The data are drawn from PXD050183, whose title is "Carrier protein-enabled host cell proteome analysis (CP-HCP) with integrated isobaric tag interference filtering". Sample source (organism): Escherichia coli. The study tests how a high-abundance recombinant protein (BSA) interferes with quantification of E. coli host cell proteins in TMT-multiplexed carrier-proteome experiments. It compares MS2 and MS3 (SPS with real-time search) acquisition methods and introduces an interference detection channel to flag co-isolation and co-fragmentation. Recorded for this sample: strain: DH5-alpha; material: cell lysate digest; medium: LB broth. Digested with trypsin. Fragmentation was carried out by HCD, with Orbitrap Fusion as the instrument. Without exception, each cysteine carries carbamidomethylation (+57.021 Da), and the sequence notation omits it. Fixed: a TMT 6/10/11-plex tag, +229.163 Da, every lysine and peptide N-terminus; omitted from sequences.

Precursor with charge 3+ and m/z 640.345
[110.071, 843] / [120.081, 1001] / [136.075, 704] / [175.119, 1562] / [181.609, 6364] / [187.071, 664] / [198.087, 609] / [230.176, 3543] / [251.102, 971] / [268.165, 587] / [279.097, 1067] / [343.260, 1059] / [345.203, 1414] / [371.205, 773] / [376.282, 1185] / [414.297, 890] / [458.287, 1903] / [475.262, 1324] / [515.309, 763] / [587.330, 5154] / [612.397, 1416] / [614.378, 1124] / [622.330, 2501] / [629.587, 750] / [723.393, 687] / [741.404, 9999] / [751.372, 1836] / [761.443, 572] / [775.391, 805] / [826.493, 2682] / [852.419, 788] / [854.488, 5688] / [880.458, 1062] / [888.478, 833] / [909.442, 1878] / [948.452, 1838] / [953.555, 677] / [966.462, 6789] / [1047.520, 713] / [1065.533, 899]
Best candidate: DIEPGLVGGTEFSNVR
Probability: 0.99
Share of listed intensity explained: 67% | Bonds covered: 12 of 15 | Protein: NADP-dependent 3-hydroxy acid dehydrogenase YdfG (ydfG, Q8X505) | Observed mass: 1918.013 Da | Cleavage: one end was not made by the enzyme | Order taken from the database: P4-G5, S13-V15
Peak annotations:
  120.08 imm F
  175.12 y1
  268.17 int. PGL
  345.20 b1
  371.21 y3-NH3
  458.29 b2
  475.26 y4
  587.33 b3
  622.33 y5
  723.39 b5-H2O
  741.40 b5
  751.37 y6
  826.49 a6
  852.42 y7
  854.49 b6
  909.44 y8
  948.45 y9-H2O
  953.56 b7
  966.46 y9
  1047.52 y10-H2O
  1065.53 y10